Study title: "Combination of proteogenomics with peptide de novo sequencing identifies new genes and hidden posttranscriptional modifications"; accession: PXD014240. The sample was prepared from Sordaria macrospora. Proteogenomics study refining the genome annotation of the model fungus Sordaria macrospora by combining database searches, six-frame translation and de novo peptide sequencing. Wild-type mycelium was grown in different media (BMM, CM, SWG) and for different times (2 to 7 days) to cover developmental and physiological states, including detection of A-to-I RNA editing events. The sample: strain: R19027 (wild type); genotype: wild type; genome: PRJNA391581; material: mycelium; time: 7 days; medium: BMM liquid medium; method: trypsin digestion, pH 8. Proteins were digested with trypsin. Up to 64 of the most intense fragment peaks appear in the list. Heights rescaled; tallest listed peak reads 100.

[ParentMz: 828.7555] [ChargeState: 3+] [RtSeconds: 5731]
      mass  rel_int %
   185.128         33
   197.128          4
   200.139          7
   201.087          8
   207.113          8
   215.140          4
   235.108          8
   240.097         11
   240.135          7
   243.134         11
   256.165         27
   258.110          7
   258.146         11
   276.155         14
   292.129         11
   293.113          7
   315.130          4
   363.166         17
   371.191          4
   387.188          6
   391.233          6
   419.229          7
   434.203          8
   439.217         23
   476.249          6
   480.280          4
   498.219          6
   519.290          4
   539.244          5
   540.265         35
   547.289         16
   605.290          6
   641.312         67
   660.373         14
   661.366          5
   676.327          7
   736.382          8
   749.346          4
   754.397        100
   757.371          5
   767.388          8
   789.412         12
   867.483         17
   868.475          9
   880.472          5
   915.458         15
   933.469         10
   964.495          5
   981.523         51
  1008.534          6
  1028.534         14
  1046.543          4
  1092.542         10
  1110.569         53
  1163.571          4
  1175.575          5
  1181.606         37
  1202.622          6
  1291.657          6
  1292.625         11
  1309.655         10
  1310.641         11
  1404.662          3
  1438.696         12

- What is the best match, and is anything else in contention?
  #1 AIAYQLEGSLEQAENILTTYEK [99%]

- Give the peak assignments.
  y6 at 754.40, y5 at 641.31, y9 at 1110.57, y8 at 981.52, y10 at 1181.61, y4 at 540.27, b2 at 185.13, b3 at 256.17, y3 at 439.22, y7 at 867.48, AYQ internal at 363.17, b5 at 547.29, b9-H2O at 915.46, b10-H2O at 1028.53, b6 at 660.37, y2 at 276.16, y12 at 1438.70, b7 at 789.41, y11-NH3 at 1292.63, EQ-H2O internal at 240.10, YQ internal at 292.13, y2-H2O at 258.15, LE internal at 243.13, y9-H2O at 1092.54, b9 at 933.47, y11 at 1309.66, y13-H2O++ at 767.39, y6-H2O at 736.38, AY internal at 235.11, AE internal at 201.09, AY-CO internal at 207.11, EQ internal at 258.11, b4 at 419.23, YE internal at 293.11, LEGS internal at 387.19, y11-H2O at 1291.66, IAYQ internal at 476.25, a4 at 391.23, b11 at 1175.58, y8-NH3 at 964.50, LT-H2O internal at 197.13, AEN internal at 315.13, LT internal at 215.14, b10 at 1046.54, a5 at 519.29, QLE internal at 371.19

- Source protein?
  NMDA receptor-regulated protein 1 (SMACR_03026, A0A8S8ZTY5), residues 152 to 173.

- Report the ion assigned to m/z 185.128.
  At m/z 185.128: b2, corresponding to the first 2 residues (AI), charge 1+.

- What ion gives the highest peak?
  m/z 754.397 is y6: the last 6 residues (LTTYEK), charge 1+.